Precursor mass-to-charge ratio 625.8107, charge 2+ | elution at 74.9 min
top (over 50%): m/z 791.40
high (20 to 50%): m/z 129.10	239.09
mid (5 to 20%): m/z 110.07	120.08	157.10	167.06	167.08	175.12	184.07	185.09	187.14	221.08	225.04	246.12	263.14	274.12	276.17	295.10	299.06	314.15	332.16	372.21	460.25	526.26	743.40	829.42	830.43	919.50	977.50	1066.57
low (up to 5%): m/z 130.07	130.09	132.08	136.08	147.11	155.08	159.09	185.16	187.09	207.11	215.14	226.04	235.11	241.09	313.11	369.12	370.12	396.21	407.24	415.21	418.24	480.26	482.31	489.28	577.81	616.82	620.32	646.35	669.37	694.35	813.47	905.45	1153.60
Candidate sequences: {"SWFSPPTSVSR": 0.98}
Mods: none
Taxon: Phaffia rhodozyma
Observed mass: 1249.607 Da
Fragment ions:
  120.08 immonium F
  274.12 b_2+
  830.43 y_8+
  743.40 y_7+
  977.50 y_9+
  246.12 a_2+
  175.12 y_1+
  372.21 y_7++
  159.09 immonium W
  646.35 y_6+

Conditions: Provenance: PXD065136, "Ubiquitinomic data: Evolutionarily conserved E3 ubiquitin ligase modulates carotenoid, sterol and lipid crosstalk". Organism(s): Phaffia rhodozyma. Conditions of this sample: strain: CBS 6938; genotype: wild type; material: cells; time: 12 h culture; extract: K-ε-GG ubiquitin remnant peptide enrichment. Enzymatic digestion was performed using trypsin. Fragmentation: HCD; instrument: Q Exactive HF-X.